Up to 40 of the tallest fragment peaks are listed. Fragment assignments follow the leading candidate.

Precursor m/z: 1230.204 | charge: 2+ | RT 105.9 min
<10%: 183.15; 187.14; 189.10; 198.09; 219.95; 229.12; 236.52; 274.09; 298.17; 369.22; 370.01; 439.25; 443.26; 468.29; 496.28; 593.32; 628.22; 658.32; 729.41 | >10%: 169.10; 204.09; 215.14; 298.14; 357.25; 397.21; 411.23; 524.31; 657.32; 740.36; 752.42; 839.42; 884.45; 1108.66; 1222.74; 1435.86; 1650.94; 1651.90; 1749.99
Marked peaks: 357.25: y3 +PIK | 1108.66: y10 | 1650.94: y15 | 1749.99: y16 +V | 215.14: b2 +TL | 468.29: y4-H2O | 593.32: b6-H2O | 187.14: a2 | 298.14: int. PAE | 397.21: int. VPAE | 411.23: int. PALE | 496.28: int. PAEVV | 524.31: int. PALEL
Rank 1: TLVPAEVVSENVIPALELVEPIK (60%) / other (40%)

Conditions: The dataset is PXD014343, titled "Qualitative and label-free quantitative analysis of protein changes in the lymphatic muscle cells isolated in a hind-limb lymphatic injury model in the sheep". The sample comes from Ovis aries. Sample details: material: primary lymphatic muscle cells (cultured); medium: DMEM high glucose with 10% fetal bovine serum; pooling: cells pooled from three sheep by leg of origin. Digestion was done with trypsin. The instrument was Q Exactive.